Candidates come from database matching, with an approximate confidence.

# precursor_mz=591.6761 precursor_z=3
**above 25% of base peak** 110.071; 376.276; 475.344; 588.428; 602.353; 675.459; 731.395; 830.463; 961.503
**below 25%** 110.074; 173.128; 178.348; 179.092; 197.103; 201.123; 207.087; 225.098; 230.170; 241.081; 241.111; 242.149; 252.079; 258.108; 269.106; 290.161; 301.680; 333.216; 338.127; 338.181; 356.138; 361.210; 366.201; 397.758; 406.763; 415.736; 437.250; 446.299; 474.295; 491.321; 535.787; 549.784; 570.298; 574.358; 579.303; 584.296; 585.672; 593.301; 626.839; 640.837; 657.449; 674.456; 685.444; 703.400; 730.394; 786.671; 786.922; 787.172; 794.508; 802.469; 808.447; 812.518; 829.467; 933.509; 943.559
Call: [+229.1629]-MIQEVMHSLVK[+229.1629]
Probability correct: 99%
Alternative assignments: none
Molecular formula: C73[13C]8H139N17[15N]2O20S2
Mass error: -1.7 ppm
Matched intensity: 91%
Bond coverage: 10 of 10
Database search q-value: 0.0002
Precursor neutral mass: 1772.006 Da
Stretches of unproven order: none
Peak annotations: {"110.071": "imm H", "173.128": "int SL-CO", "197.103": "int HS-CO", "201.123": "int SL", "207.087": "int HS-H2O", "225.098": "int HS", "230.170": "cleaved tag", "241.111": "int MH-CO", "242.149": "int IQ", "258.108": "int QE", "269.106": "int MH", "333.216": "a1", "338.127": "int MHS-H2O", "338.181": "int HSL", "356.138": "int MHS", "361.210": "b1", "376.276": "y1", "397.758": "y5-H2O^2", "406.763": "y5^2", "437.250": "int HSLV", "446.299": "a2", "474.295": "b2", "475.344": "y2", "549.784": "b7^2", "574.358": "a3", "584.296": "b8-H2O^2", "585.672": "precursor-H2O^3", "588.428": "y3", "593.301": "b8^2", "602.353": "b3", "640.837": "b9-H2O^2", "657.449": "y4-H2O", "675.459": "y4", "703.400": "a4", "731.395": "b4", "794.508": "y5-H2O", "802.469": "a5", "812.518": "y5", "830.463": "b5", "933.509": "a6", "943.559": "y6", "961.503": "b6"}

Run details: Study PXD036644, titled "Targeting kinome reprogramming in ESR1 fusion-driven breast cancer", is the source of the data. Organisms in this study: Homo sapiens and Mus musculus. Sample details: material: patient-derived xenograft tumor; clinical group: ER-positive breast cancer; fraction: 05. The protease here was trypsin. Fragment spectra were generated by HCD and measured on LTQ Orbitrap.